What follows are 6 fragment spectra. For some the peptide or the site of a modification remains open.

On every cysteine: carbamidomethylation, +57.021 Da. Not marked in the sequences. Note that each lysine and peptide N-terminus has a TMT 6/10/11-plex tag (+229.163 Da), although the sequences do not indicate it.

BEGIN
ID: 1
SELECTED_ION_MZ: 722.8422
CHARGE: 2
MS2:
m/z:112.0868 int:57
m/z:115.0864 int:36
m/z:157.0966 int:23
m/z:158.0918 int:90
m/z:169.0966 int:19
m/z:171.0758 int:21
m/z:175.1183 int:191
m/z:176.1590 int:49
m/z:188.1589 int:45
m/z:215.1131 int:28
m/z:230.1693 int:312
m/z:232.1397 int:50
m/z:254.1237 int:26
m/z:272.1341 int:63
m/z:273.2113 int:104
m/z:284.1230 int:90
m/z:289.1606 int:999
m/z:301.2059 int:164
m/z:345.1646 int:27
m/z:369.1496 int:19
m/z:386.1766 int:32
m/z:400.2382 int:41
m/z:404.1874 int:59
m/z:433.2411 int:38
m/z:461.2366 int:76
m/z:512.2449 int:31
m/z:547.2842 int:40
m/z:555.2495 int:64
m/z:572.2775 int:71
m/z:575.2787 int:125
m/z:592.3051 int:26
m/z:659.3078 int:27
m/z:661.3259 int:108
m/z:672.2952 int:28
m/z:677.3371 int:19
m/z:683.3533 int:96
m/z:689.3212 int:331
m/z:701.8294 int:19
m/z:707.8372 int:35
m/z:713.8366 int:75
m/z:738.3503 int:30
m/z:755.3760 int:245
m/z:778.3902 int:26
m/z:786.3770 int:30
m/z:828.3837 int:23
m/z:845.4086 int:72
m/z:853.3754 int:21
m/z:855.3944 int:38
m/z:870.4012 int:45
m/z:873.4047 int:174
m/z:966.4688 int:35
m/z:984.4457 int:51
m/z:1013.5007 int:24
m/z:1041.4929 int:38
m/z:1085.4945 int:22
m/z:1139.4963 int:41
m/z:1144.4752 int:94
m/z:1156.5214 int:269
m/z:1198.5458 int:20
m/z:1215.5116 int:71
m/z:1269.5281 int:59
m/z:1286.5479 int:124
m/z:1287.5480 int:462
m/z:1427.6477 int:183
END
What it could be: {"ACNNPSPAN(+0.98)GGR": "99%"}
Monoisotopic mass: 1443.6728 Da; Precursor mass error: -2.0 ppm
Ion assignments:
175.1183	y1+
232.1397	y2+
289.1606	y3+
404.1874	y4+
572.2775	y6+
659.3078	y7+
870.4012	y9+
984.4457	y10+
1144.4752	y11+
301.2059	b1+
461.2366	b2+
575.2787	b3+
689.3212	b4+
786.3770	b5+
873.4047	b6+
1041.4929	b8+
1156.5214	b9+
158.0918	y1-NH3+
215.1131	y2-NH3+
272.1341	y3-NH3+
386.1766	y4-H2O+
555.2495	y6-NH3+
738.3503	y8-H2O+
853.3754	y9-NH3+
672.2952	b4-NH3+
855.3944	b6-H2O+
1139.4963	b9-NH3+
273.2113	a1+
433.2411	a2+
547.2842	a3+
661.3259	a4+
845.4086	a6+
1013.5007	a8+
713.8366	precursor-H2O++
169.0966	internal PA
284.1230	internal PAN(+0.98)
112.0868	R-NH3 immonium
230.1693	whole tag

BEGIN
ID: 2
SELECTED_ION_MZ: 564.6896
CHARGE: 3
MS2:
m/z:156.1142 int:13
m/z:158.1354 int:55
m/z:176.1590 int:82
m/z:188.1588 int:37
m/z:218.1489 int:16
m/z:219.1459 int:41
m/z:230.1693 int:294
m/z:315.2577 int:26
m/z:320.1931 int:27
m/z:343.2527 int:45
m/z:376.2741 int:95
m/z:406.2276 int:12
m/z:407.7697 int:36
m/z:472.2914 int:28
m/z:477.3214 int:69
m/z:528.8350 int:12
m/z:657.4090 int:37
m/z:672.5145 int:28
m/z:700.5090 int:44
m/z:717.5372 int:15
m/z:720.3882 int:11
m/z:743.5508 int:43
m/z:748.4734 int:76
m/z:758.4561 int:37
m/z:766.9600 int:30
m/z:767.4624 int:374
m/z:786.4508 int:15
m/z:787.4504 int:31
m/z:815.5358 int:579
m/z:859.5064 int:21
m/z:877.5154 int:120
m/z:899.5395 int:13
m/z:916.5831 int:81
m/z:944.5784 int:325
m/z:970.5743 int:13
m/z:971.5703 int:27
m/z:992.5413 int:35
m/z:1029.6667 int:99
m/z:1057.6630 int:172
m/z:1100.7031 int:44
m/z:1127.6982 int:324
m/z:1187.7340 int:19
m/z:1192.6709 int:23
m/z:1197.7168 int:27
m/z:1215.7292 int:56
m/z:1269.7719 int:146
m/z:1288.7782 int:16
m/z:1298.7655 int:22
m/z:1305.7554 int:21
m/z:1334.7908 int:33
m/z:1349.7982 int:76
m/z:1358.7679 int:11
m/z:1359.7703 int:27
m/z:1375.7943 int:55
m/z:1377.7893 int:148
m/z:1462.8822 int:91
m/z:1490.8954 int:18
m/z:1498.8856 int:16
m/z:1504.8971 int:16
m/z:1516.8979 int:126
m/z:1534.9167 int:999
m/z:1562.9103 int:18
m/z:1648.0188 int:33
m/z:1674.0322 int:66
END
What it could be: {"LKDQLAMGK isolated at M+1": "55%", "LKDQ(+0.98)LAMGK": "45%"}
Deamidation and a 13C precursor both add about 1 Da.
Ion assignments, taking the likeliest candidate:
376.2741	y1+
343.2527	b1+
700.5090	b2+
815.5358	b3+
315.2577	a1+
672.5145	a2+
230.1693	whole tag

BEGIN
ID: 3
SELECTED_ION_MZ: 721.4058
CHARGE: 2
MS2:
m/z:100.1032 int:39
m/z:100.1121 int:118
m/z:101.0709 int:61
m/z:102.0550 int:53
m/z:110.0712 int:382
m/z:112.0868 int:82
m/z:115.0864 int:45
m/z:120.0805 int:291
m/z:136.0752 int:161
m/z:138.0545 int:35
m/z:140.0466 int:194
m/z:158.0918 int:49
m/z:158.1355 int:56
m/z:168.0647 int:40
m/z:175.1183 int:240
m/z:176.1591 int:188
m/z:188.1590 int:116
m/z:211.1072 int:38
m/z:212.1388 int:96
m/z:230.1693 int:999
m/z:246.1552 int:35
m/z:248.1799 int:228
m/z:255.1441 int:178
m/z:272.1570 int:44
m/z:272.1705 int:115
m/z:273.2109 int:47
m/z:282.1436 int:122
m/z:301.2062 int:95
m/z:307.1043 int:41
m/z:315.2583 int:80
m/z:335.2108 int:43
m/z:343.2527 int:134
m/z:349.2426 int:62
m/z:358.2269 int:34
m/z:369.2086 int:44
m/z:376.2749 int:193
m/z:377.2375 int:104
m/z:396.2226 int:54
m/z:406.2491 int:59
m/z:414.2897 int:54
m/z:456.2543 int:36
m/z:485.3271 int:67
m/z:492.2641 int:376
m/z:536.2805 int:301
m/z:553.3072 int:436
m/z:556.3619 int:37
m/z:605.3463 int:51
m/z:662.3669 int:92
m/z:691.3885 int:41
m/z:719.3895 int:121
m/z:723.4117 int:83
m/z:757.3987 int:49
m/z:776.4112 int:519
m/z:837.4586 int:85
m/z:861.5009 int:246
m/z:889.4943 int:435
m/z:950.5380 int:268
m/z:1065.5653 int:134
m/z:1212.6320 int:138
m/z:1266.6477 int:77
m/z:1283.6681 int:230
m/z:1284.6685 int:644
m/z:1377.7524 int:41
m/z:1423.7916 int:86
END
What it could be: {"FDLNGIPP(+15.99)APR": "70%"}
Ion assignments:
175.1183	y1+
272.1705	y2+
456.2543	y4+
553.3072	y5+
723.4117	y7+
837.4586	y8+
950.5380	y9+
1065.5653	y10+
377.2375	b1+
492.2641	b2+
605.3463	b3+
719.3895	b4+
776.4112	b5+
889.4943	b6+
158.0918	y1-NH3+
255.1441	y2-NH3+
536.2805	y5-NH3+
349.2426	a1+
861.5009	a6+
211.1072	internal PP(+15.99)
282.1436	internal PP(+15.99)A
112.0868	R-NH3 immonium
120.0805	F immonium
230.1693	whole tag

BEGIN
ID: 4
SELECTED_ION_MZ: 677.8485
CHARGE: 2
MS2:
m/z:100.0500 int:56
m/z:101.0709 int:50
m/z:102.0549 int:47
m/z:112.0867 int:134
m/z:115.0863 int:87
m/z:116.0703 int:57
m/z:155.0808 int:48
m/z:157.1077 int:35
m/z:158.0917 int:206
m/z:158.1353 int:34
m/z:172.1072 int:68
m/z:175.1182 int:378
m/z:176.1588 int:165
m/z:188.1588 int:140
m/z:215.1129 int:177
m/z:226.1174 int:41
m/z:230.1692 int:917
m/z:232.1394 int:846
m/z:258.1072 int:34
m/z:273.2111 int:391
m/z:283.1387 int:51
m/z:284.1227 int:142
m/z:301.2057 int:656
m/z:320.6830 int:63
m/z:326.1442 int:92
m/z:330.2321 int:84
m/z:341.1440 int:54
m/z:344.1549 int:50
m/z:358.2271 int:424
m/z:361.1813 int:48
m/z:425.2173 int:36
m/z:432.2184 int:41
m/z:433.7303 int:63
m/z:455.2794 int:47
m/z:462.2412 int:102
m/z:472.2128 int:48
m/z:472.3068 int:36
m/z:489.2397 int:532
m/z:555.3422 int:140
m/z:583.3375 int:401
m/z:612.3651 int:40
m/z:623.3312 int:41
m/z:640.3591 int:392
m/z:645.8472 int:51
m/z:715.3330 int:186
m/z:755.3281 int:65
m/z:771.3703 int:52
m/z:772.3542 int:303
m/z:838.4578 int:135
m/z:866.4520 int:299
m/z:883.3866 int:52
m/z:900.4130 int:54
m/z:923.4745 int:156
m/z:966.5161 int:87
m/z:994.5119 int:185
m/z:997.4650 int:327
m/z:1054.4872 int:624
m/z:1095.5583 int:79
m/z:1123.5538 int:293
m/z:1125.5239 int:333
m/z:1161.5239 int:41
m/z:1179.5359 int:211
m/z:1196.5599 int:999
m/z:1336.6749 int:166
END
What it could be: {"AGPQGPQ(+0.98)GAEGR": "98%"}
Monoisotopic mass: 1353.6840 Da; Precursor mass error: -1.1 ppm
Ion assignments:
175.1182	y1+
232.1394	y2+
361.1813	y3+
432.2184	y4+
489.2397	y5+
715.3330	y7+
772.3542	y8+
900.4130	y9+
997.4650	y10+
1054.4872	y11+
301.2057	b1+
358.2271	b2+
455.2794	b3+
583.3375	b4+
640.3591	b5+
866.4520	b7+
923.4745	b8+
994.5119	b9+
1123.5538	b10+
157.1077	y1-H2O+
158.0917	y1-NH3+
215.1129	y2-NH3+
344.1549	y3-NH3+
472.2128	y5-NH3+
755.3281	y8-NH3+
883.3866	y9-NH3+
623.3312	b5-NH3+
273.2111	a1+
330.2321	a2+
555.3422	a4+
612.3651	a5+
838.4578	a7+
966.5161	a9+
1095.5583	a10+
155.0808	internal GP
226.1174	internal PQ
258.1072	internal Q(+0.98)GA
283.1387	internal GPQ
284.1227	internal GPQ(+0.98)
341.1440	internal GPQ(+0.98)G
101.0709	Q immonium
102.0549	E immonium
112.0867	R-NH3 immonium
230.1692	whole tag

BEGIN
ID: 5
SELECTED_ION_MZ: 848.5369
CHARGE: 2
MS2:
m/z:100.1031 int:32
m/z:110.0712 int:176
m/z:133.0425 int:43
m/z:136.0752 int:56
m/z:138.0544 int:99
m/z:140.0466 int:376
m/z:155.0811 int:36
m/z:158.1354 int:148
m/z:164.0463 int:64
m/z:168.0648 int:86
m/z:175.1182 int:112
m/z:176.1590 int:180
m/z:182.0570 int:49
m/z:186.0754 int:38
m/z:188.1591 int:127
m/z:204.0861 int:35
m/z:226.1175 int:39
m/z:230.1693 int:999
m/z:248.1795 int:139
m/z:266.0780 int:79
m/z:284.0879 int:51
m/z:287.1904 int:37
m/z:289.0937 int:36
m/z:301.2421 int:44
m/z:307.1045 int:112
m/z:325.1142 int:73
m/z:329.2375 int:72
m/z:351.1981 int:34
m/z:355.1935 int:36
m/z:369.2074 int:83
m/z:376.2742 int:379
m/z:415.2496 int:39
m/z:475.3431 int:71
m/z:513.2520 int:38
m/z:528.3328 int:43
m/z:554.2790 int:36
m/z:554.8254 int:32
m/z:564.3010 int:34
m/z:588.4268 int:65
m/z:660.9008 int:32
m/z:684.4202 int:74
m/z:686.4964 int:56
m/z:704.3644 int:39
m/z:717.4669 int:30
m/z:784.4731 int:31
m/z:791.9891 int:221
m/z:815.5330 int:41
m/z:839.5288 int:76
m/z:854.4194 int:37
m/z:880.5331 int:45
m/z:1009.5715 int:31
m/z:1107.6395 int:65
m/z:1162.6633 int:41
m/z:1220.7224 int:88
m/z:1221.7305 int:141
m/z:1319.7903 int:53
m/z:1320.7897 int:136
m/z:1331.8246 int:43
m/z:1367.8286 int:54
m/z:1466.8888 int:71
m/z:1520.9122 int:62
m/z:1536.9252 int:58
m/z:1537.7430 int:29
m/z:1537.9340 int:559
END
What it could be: {"VKEYELVK isolated at M+1": "99%"}
Monoisotopic mass: 1694.0587 Da
Ion assignments:
376.2742	y1+
475.3431	y2+
588.4268	y3+
717.4669	y4+
880.5331	y5+
1009.5715	y6+
329.2375	b1+
686.4964	b2+
815.5330	b3+
1107.6395	b5+
1220.7224	b6+
1319.7903	b7+
301.2421	a1+
136.0752	Y immonium
230.1693	whole tag
1221.7305	b6+ M+1
1320.7897	b7+ M+1

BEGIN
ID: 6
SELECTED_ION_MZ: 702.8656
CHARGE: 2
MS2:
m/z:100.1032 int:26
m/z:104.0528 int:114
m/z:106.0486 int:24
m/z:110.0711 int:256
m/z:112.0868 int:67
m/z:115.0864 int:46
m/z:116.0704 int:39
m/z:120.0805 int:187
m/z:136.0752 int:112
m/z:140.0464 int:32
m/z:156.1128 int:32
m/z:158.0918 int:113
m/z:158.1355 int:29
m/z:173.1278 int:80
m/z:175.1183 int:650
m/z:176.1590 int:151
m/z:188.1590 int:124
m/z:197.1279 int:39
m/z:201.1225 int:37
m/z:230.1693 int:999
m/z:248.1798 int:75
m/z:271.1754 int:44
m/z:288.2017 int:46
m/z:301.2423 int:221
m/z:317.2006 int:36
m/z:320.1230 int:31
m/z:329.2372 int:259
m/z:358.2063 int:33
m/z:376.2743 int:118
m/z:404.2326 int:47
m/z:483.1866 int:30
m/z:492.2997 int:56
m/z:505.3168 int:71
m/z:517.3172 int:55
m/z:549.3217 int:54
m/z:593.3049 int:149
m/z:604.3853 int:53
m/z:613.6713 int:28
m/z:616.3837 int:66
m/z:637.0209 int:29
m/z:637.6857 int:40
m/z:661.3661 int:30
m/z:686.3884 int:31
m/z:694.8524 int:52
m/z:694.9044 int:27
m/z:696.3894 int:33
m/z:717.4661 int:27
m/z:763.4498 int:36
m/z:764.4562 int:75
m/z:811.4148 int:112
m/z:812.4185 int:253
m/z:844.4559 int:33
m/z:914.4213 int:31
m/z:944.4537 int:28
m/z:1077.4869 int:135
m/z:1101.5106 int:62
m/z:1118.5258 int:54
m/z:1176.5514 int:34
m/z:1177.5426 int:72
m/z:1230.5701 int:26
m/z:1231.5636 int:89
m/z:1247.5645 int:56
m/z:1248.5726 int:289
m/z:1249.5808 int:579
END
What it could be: {"VYGFDMSSIR isolated at M+1": "99%"}
Monoisotopic mass: 1402.7118 Da
Ion assignments:
175.1183	y1+
288.2017	y2+
593.3049	y5+
329.2372	b1+
492.2997	b2+
549.3217	b3+
696.3894	b4+
811.4148	b5+
158.0918	y1-NH3+
271.1754	y2-NH3+
358.2063	y3-NH3+
301.2423	a1+
320.1230	internal GFD
483.1866	internal YGFD
104.0528	M immonium
112.0868	R-NH3 immonium
120.0805	F immonium
136.0752	Y immonium
230.1693	whole tag
812.4185	b5+ M+1

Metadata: The sample was obtained from Nematostella vectensis. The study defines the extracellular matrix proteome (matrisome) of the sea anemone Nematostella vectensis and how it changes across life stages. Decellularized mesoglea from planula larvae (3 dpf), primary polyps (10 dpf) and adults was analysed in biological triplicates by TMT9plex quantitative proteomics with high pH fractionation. Proteolytic enzyme: trypsin. The peptides were measured on Q Exactive.